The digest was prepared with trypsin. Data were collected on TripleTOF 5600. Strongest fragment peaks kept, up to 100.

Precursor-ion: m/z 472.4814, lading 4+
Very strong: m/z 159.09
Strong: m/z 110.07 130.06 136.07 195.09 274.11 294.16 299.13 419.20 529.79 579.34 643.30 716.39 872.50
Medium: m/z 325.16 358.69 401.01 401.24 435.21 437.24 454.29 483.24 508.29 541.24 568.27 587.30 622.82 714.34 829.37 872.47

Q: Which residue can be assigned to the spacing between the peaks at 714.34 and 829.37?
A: Subtraction gives 115.03, which matches the residue mass of aspartate (D) (115.03).

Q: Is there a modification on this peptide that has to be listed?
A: Modifications to report: none.

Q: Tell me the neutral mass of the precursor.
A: Neutral mass = 4 × (m/z − 1.00728) = 1885.896 Da.

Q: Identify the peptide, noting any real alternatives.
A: GHVYWADWGVHAYIGR (almost certain, 99%)

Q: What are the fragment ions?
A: y4+ 508.29; y6+ 716.39; y6++ 358.69; y8+ 872.47; y9++ 529.79; y10++ 587.30; y11++ 622.82; b2+ 195.09; b3+ 294.16; b5+ 643.30; b6+ 714.34; b7+ 829.37; immonium H 110.07; immonium Y 136.07